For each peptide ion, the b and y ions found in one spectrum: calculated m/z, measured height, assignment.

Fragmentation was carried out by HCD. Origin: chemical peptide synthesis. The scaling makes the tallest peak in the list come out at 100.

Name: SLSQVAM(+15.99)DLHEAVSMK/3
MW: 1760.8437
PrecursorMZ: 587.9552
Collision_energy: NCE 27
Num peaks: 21
147.113 3 y1
201.123 28 b2
278.153 2 y2
288.155 5 b3
365.185 4 y3
416.214 3 b4
457.742 5 y8^2
464.254 2 y4
515.255 5 y9^2
535.291 1 y5
588.773 5 y10^2
624.292 50 y11^2
664.333 4 y6
673.826 51 y12^2
737.855 12 y13^2
781.371 100 y14^2
801.392 5 y7
914.476 2 y8
1029.503 2 y9
1176.539 2 y10
1247.576 5 y11

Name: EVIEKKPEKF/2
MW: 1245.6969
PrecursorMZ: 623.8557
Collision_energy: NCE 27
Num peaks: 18
166.086 3 y1
229.118 40 b2
294.181 18 y2
342.202 10 b3
423.224 2 y3
453.258 6 y7^2
471.245 8 b4
509.800 73 y8^2
520.277 34 y4
541.316 100 b9^2
559.334 21 y9^2
599.340 2 b5
648.372 26 y5
727.435 13 b6
776.466 29 y6
905.509 44 y7
953.530 8 b8
1018.593 45 y8

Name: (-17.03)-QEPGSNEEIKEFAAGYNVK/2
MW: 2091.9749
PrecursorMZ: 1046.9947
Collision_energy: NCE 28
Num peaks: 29
147.113 16 y1
246.181 19 y2
360.224 26 y3
395.156 7 b4
482.188 4 b5
523.287 10 y4
580.309 29 y5
596.231 9 b6
651.346 25 y6
722.383 25 y7
725.274 20 b7
749.383 6 y13^2
785.855 3 b15^2
806.404 9 y14^2
849.920 8 y15^2
869.452 26 y8
926.957 100 y17^2
967.400 8 b9
973.942 5 b18^2
998.494 33 y9
1126.589 42 y10
1224.538 12 b11
1239.673 16 y11
1368.716 10 y12
1371.606 6 b12
1442.643 3 b13
1497.758 5 y13
1513.681 2 b14
1611.801 3 y14

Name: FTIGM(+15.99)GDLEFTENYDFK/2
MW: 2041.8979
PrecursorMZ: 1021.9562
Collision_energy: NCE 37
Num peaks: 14
147.113 38 y1
249.123 68 b2
294.181 100 y2
409.208 44 y3
419.229 3 b4
572.271 42 y4
686.314 50 y5
815.357 29 y6
916.405 39 y7
1063.473 46 y8
1192.516 21 y9
1305.600 11 y10
1420.627 4 y11
1477.648 5 y12

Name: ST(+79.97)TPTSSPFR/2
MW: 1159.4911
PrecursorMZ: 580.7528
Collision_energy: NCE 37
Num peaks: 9
175.119 9 y1
322.187 1 y2
396.206 17 y7^2
419.240 10 y3
506.272 11 y4
593.304 26 y5
694.352 27 y6
791.405 100 y7
892.452 4 y8

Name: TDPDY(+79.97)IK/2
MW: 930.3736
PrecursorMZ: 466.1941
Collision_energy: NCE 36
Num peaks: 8
147.113 20 y1
217.082 42 b2
260.197 15 y2
358.157 88 y5^2
503.227 55 y3
618.253 100 y4
715.306 93 y5
830.333 2 y6

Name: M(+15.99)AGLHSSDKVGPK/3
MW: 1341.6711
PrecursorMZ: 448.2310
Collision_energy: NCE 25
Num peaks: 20
147.113 2 y1
219.080 15 b2
244.166 4 y2
263.626 6 b5^2
264.679 4 y5^2
276.101 2 b3
301.187 12 y3
307.142 4 b6^2
389.185 2 b4
400.255 10 y4
409.224 21 y8^2
477.754 23 y9^2
526.244 2 b5
528.350 4 y5
534.296 6 y10^2
562.807 100 y11^2
598.325 69 y12^2
643.377 6 y6
730.409 10 y7
817.441 19 y8